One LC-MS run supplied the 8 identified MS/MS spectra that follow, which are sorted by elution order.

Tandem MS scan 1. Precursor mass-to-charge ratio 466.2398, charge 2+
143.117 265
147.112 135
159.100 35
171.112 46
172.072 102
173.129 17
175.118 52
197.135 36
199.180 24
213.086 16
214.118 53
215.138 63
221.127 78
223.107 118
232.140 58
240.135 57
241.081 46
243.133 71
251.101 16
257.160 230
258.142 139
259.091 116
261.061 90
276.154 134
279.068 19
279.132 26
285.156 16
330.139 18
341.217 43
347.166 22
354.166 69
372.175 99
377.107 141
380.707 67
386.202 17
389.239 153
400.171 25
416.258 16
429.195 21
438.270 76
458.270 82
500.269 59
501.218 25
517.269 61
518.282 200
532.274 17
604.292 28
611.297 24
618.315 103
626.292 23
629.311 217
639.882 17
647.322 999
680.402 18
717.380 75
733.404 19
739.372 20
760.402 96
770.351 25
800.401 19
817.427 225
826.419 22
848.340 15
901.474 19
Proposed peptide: GGGIEELEK (99%)
Chemical formula: C39H66N10O16
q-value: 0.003
Measured neutral mass: 930.465 Da
Peak assignments:
143.12 → int(GI-28)
147.11 → y1
171.11 → int(GI)
172.07 → b3
215.14 → int(IE-28)
241.08 → int(EE-18)
243.13 → int(IE)
257.16 → a4
258.14 → y2-18
259.09 → int(EE)
276.15 → y2
285.16 → b4
354.17 → int(IEE-18)
372.18 → int(IEE)
380.71 → y6^2+
389.24 → y3
429.20 → int(GIEE)
500.27 → y4-18
501.22 → int(EELE)
518.28 → y4
629.31 → y5-18
647.32 → y5
760.40 → y6
800.40 → y7-17
817.43 → y7

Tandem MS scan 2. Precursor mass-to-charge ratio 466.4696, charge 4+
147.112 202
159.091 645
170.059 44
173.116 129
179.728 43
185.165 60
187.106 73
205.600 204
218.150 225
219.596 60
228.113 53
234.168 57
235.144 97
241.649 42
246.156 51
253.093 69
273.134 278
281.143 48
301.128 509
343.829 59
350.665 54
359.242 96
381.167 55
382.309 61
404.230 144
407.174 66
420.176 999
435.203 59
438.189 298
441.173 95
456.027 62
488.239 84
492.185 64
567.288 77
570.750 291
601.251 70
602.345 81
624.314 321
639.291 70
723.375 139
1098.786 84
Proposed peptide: HYHYVSTHDVGYWAK (99%)
Chemical formula: C88H115N23O23
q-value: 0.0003
Measured neutral mass: 1861.849 Da
Peak assignments:
147.11 → y1
159.09 → imm. W
187.11 → int(VS)
218.15 → y2
219.60 → b3^2+
253.09 → int(HD)
273.13 → a2
301.13 → b2
350.67 → b5^2+
404.23 → y3
407.17 → int(GYW)
420.18 → b3-18
438.19 → b3
441.17 → int(STHD)
488.24 → y8^2+
567.29 → y4
570.75 → b9^2+
601.25 → b4
624.31 → y5
723.38 → y6

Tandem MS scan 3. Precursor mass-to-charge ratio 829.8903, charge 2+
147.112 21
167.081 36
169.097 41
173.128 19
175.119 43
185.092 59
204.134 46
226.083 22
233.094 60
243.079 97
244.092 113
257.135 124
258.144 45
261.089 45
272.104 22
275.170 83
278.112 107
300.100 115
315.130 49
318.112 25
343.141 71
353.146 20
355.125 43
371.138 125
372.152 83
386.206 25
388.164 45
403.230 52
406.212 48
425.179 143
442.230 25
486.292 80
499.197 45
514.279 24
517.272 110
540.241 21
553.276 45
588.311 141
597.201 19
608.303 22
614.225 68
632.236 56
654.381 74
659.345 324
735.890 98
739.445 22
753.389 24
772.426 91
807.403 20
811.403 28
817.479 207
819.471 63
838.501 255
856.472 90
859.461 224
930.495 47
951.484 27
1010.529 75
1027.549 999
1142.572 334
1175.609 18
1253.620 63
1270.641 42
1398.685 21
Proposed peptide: EMGAQDPASIAANQAGK (99%)
Chemical formula: C67H111N21O26S
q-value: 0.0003
Measured neutral mass: 1657.766 Da
Peak assignments:
147.11 → y1
169.10 → int(PA)
204.13 → y2
233.09 → a2
243.08 → b2-18
244.09 → int(QD)
258.14 → y3-17
261.09 → b2
275.17 → y3
300.10 → b3-18
315.13 → int(AQD)
318.11 → b3
371.14 → b4-18
372.15 → int(GAQD)
386.21 → y4-17
388.16 → int(MGAQ)
403.23 → y4
499.20 → b5-18
514.28 → y11^2+
517.27 → y5
588.31 → y6
614.23 → b6-18
632.24 → b6
659.35 → y7
772.43 → y8
859.46 → y9
930.50 → y10
1010.53 → y11-17
1027.55 → y11
1142.57 → y12
1253.62 → y13-17
1270.64 → y13
1398.69 → y15

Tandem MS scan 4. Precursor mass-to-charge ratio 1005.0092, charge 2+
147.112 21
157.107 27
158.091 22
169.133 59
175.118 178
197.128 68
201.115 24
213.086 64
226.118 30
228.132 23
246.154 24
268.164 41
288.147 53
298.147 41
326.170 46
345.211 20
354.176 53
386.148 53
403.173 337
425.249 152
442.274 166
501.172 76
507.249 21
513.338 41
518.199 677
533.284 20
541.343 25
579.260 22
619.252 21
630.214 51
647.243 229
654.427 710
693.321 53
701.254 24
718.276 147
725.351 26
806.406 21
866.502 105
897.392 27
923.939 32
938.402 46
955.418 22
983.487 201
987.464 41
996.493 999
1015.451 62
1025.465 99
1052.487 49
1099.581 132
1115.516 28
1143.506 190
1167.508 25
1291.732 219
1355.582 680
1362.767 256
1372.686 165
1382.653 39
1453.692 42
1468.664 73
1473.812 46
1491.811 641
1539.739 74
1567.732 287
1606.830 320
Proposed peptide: RMDDEAPTVQPDLVPVAR (99%)
Chemical formula: C85H141N25O29S
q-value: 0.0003
Measured neutral mass: 2008.004 Da
Peak assignments:
157.11 → y1-18
158.09 → y1-17
169.13 → int(VP-28)
175.12 → y1
197.13 → int(VP)
213.09 → int(PD)
226.12 → int(QP)
228.13 → int(VQ)
246.15 → y2
268.16 → int(PVA)
288.15 → b2
326.17 → int(PDL)
386.15 → b3-17
403.17 → b3
425.25 → y4-17
442.27 → y4
501.17 → b4-17
518.20 → b4
541.34 → y5
630.21 → b5-17
647.24 → b5
654.43 → y6
701.25 → b6-17
718.28 → b6
866.50 → y8
996.49 → precursor-17^2+
1015.45 → b9
1115.52 → a10
1143.51 → b10
1291.73 → y12
1355.58 → b12
1362.77 → y13
1468.66 → b13
1473.81 → y14-18
1491.81 → y14
1539.74 → a14
1567.73 → b14
1606.83 → y15

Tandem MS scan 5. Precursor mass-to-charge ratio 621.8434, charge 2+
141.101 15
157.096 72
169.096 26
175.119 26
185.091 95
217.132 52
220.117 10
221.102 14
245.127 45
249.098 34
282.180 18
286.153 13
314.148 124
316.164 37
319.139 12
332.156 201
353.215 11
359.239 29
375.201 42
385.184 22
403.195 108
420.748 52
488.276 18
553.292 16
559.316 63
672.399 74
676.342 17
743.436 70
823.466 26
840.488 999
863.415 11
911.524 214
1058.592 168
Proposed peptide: SPFAPALAEALR (99%)
Chemical formula: C57H91N15O16
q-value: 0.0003
Organism: Arabidopsis thaliana
Measured neutral mass: 1241.672 Da
Peak assignments:
141.10 → int(AP-28)
157.10 → a2
169.10 → int(AP)
175.12 → y1
185.09 → b2
217.13 → int(PF-28)
245.13 → int(PF)
282.18 → int(PAL)
314.15 → b3-18
316.16 → int(PFA)
332.16 → b3
353.22 → int(APAL)
359.24 → y3
375.20 → a4
385.18 → b4-18
403.20 → b4
420.75 → y8^2+
488.28 → y4
553.29 → int(PALAEA)
559.32 → y5
672.40 → y6
743.44 → y7
823.47 → y8-17
840.49 → y8
911.52 → y9
1058.59 → y10

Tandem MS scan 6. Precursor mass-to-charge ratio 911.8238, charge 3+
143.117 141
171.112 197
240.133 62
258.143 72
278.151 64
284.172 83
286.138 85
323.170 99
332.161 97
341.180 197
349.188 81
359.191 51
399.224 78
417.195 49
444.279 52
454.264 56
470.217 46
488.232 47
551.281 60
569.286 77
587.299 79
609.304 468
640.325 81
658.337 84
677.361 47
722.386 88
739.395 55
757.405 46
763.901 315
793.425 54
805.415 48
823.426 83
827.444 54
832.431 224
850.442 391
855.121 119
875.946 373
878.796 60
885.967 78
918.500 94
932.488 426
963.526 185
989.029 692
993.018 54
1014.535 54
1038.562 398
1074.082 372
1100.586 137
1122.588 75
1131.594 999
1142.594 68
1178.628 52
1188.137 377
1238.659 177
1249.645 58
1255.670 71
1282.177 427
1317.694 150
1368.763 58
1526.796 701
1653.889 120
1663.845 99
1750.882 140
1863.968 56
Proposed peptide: VASTIDAVLLSHPDTLHIGALPYAMK (99%)
Chemical formula: C124H201N31O36S
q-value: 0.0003
Measured neutral mass: 2732.450 Da
Peak assignments:
143.12 → a2
171.11 → b2
240.13 → b3-18
258.14 → b3
278.15 → y2
286.14 → int(DAV)
332.16 → y3-17
341.18 → b4-18
349.19 → y3
359.19 → b4
399.22 → int(IDAV)
417.20 → int(STID)
454.26 → b5-18
569.29 → b6-18
587.30 → b6
609.30 → y5
640.33 → b7-18
658.34 → b7
677.36 → int(PDTLHI)
722.39 → y6
739.40 → b8-18
757.41 → b8
763.90 → y14^2+
793.43 → y7
823.43 → y15-18^2+
832.43 → y15^2+
850.44 → y8
855.12 → y24^3+
875.95 → y16^2+
878.80 → y25^3+
885.97 → b17^2+
932.49 → y17^2+
963.53 → y9
989.03 → y18^2+
1038.56 → y19^2+
1074.08 → y20^2+
1100.59 → y10
1122.59 → y21-18^2+
1131.59 → y21^2+
1188.14 → y22^2+
1238.66 → y23^2+
1282.18 → y24^2+
1317.69 → y25^2+
1526.80 → y14
1663.85 → y15
1750.88 → y16
1863.97 → y17

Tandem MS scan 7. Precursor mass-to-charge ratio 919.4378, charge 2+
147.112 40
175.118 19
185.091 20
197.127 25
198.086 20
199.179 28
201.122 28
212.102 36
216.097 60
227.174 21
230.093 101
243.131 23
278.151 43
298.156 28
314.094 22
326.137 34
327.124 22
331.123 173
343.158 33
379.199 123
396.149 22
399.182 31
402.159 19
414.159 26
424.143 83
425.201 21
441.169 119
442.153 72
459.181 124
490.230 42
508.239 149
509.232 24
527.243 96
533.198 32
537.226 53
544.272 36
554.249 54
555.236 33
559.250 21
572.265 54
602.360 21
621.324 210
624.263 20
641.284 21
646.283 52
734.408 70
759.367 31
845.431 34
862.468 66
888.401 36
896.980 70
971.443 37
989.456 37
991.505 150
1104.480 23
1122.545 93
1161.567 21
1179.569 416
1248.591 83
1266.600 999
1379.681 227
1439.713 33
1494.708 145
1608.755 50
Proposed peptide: GATNDISGMEQILETMK (99%)
Chemical formula: C75H128N20O29S2
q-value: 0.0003
Measured neutral mass: 1836.861 Da
Peak assignments:
147.11 → y1
198.09 → int(TN-18)
199.18 → int(IL-28)
201.12 → int(IS)
212.10 → b3-18
216.10 → int(TN)
227.17 → int(IL)
243.13 → int(LE)
278.15 → y2
327.12 → b4-17
331.12 → int(TND)
343.16 → int(NDI)
379.20 → y3
402.16 → int(ATND)
441.17 → b5-18
442.15 → b5-17
459.18 → b5
490.23 → y4-18
508.24 → y4
544.27 → a6
554.25 → b6-18
555.24 → b6-17
572.27 → b6
621.32 → y5
641.28 → b7-18
734.41 → y6
845.43 → y7-17
862.47 → y7
991.51 → y8
1122.55 → y9
1161.57 → y10-18
1179.57 → y10
1248.59 → y11-18
1266.60 → y11
1379.68 → y12
1494.71 → y13
1608.76 → y14

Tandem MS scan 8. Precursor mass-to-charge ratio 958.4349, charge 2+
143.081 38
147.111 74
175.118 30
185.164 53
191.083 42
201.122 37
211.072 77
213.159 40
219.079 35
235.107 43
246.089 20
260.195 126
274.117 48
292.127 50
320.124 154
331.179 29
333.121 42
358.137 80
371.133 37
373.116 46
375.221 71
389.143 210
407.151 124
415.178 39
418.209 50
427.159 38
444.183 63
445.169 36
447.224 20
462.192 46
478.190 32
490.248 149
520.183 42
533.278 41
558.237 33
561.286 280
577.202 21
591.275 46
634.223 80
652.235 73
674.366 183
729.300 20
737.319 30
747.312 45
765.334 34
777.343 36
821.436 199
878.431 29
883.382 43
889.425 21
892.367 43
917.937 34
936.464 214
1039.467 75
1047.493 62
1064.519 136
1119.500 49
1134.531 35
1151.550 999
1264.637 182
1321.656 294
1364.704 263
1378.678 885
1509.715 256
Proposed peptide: DGFSMGGISQDFLADDIK (90%)
Chemical formula: C83H126N20O30S
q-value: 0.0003
Organism: Arabidopsis thaliana
Measured neutral mass: 1914.855 Da
Peak assignments:
147.11 → y1
191.08 → int(SM-28)
201.12 → int(IS)
219.08 → int(SM)
235.11 → int(FS)
246.09 → int(MGG)
260.20 → y2
292.13 → a3
320.12 → b3
333.12 → int(SMGG)
375.22 → y3
389.14 → b4-18
407.15 → b4
415.18 → int(LADD)
447.22 → int(DFLA)
478.19 → int(SQDF)
490.25 → y4
520.18 → b5-18
561.29 → y5
577.20 → b6-18
634.22 → b7-18
652.24 → b7
674.37 → y6
747.31 → b8-18
821.44 → y7
936.46 → y8
1047.49 → y9-17
1064.52 → y9
1134.53 → y10-17
1151.55 → y10
1264.64 → y11
1321.66 → y12
1378.68 → y13
1509.72 → y14

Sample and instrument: Species sampled: Arabidopsis thaliana. Enzyme: trypsin.